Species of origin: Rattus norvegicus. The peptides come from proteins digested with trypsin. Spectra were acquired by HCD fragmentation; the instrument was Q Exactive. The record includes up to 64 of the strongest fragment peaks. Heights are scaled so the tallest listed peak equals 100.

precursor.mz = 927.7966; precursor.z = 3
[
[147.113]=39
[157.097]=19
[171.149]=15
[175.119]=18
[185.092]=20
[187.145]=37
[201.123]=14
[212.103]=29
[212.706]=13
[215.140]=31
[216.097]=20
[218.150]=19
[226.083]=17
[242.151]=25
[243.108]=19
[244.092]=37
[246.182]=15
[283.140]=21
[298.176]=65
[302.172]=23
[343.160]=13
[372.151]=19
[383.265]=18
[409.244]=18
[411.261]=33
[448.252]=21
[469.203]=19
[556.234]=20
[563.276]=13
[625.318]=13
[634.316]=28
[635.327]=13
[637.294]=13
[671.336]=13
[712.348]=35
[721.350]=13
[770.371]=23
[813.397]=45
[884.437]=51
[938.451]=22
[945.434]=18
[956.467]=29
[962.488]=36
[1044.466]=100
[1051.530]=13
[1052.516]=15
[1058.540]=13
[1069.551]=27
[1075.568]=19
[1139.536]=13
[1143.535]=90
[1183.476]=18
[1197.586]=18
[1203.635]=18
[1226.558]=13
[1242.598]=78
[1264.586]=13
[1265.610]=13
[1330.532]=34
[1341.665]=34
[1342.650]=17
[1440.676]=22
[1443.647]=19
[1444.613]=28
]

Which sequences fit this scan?
TLSPNQESVIQNEVVVC(cam)ATSTDYVK
Confidence in the match: secure, 99%

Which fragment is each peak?
y1 147.113, y2 246.182, y3 409.244, y5 625.318, y6 712.348, y7 813.397, y8 884.437, y9 1044.466, y10 1143.535, y11 1242.598, y12 1341.665, y12++ 671.336, b2 215.140, b3 302.172, b7 770.371, b9 956.467, b10 1069.551, b13 1440.676, b9-H2O 938.451, b10-H2O 1051.530, b10-NH3 1052.516, a2 187.145, internal-SP-CO 157.097, internal-SP 185.092, internal-LS 201.123, internal-PN 212.103, internal-NE-CO 216.097, internal-NE-H2O 226.083, internal-IQ 242.151, internal-NQ 243.108, internal-NE 244.092, internal-LSP 298.176, internal-NEV 343.160, internal-NQE 372.151, internal-PNQE 469.203, internal-PNQES 556.234

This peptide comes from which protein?
Cordon-bleu WH2 repeat protein-like 1 (Cobll1, A0ABK0LX00), residues 582 to 606.

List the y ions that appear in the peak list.
y1, y2, y3, y5, y6, y7, y8, y9, y10, y11 and y12.

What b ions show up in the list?
b2, b3, b7, b9, b10 and b13.